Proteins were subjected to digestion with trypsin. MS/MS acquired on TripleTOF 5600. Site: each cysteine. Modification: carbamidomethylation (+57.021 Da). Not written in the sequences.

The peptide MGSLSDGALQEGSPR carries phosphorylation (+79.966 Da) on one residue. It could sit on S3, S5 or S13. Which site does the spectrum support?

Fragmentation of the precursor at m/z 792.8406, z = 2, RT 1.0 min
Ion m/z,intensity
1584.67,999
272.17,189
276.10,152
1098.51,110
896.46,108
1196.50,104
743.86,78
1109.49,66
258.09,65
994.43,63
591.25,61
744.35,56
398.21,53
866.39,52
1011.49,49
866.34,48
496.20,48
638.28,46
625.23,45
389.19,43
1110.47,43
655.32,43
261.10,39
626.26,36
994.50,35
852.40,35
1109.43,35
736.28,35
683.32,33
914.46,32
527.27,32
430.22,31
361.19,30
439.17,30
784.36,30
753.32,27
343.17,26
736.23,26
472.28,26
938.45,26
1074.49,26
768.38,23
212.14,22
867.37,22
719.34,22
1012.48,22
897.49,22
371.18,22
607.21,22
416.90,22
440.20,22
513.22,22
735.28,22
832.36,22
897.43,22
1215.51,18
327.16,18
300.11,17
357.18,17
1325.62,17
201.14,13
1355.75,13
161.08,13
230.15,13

Answer: S13 (MGSLSDGALQEGS(ph)PR). Looking at b6 at 591.25, y7 at 866.39 and y9 at 994.43, the match is with S13, not with S5. Checked against b3 at 276.10, y9 at 994.43 and y11 at 1196.50: S13 fits, no fit for S3.

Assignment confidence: firm
Assigned peaks: 258.09 [b3-H2O]; 272.17 [y2]; 276.10 [b3]; 357.18 [DGAL internal]; 371.18 [b4-H2O]; 389.19 [b4]; 398.21 [y4-H3PO4]; 439.17 [y3]; 496.20 [y4]; 591.25 [b6]; 607.21 [y5-H2O]; 625.23 [y5]; 655.32 [y6-H3PO4]; 735.28 [y6-H2O]; 743.86 [parent-H3PO4(2+)]; 768.38 [y7-H3PO4]; 866.39 [y7]; 896.46 [y9-H3PO4]; 994.43 [y9]; 1011.49 [y10-H3PO4]; 1098.51 [y11-H3PO4]; 1196.50 [y11]; 1215.51 [b13-H3PO4]; 1584.67 [parent]